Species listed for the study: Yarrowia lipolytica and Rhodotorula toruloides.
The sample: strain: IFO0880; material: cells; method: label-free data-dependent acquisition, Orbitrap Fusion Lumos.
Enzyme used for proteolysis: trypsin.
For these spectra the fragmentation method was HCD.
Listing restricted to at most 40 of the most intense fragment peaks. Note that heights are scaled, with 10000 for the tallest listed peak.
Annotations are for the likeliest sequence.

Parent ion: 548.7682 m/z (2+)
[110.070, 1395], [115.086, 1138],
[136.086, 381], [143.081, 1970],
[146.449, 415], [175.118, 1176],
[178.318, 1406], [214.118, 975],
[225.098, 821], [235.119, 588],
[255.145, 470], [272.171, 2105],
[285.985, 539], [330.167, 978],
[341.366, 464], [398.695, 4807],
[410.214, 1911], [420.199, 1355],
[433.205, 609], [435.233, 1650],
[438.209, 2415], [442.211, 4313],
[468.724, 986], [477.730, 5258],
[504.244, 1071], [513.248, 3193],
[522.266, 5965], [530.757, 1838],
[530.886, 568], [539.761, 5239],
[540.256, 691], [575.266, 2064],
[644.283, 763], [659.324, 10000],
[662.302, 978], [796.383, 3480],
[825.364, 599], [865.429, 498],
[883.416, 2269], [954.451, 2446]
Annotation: 110.07 (immonium H), 115.09 (a2+), 143.08 (b2+), 175.12 (y1+), 214.12 (b3+), 225.10 (internal SH), 255.15 (y2-NH3+), 272.17 (y2+), 330.17 (y5++), 398.70 (y6++), 410.21 (a5+), 420.20 (b5-H2O+), 433.21 (y7-H2O++), 435.23 (y3+), 438.21 (b5+), 442.21 (y7++), 468.72 (y8-H2O++), 477.73 (y8++), 504.24 (y9-H2O++), 513.25 (y9++), 522.27 (y4+), 539.76 (precursor-H2O++), 540.26 (precursor-NH3++), 575.27 (b6+), 644.28 (b7-H2O+), 659.32 (y5+), 662.30 (b7+), 796.38 (y6+), 825.36 (b8+), 883.42 (y7+), 954.45 (y8+)
Rank 1: AAASHHSYPR - 99%
Mods: none | Calculated monoisotopic mass: 1095.5210 Da | Share of listed intensity explained: 92% | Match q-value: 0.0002 | Order not shown by the fragments: none